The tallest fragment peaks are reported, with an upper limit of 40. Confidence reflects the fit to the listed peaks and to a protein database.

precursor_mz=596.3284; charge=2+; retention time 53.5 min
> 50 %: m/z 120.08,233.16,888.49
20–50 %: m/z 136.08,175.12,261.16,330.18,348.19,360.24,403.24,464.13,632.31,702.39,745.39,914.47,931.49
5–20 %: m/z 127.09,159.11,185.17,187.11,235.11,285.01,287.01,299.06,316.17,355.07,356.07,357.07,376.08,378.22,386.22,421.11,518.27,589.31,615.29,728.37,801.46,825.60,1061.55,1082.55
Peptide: IFSVINDGK[+43.0058]R (confidence 90%)
Modifications: carbamylation on K9
Mass error: +1.2 ppm
Share of listed intensity explained: 59%
Protein: Spectrin (PTSG_09540, F2ULA6)
Organism: Salpingoeca rosetta
Residues whose order the peaks leave open: I1-F2, G8-K9
Peak annotations: F immonium 120.08, internal-SV-CO 159.11, y1 175.12, internal-SV 187.11, a2 233.16, internal-FS 235.11, b2 261.16, b3-H2O 330.18, b3 348.19, y3-NH3 386.22, y3 403.24, y4 518.27, y5-NH3 615.29, y5 632.31, y6-NH3 728.37, y6 745.39, y8-NH3 914.47, y8 931.49, y9-NH3 1061.55

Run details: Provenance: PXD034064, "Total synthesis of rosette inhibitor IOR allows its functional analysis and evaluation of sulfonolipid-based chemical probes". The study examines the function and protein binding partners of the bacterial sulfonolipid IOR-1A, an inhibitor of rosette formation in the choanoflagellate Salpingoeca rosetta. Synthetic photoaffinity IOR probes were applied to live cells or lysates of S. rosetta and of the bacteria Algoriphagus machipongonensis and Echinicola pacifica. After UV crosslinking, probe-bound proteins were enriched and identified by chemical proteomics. enzyme=trypsin.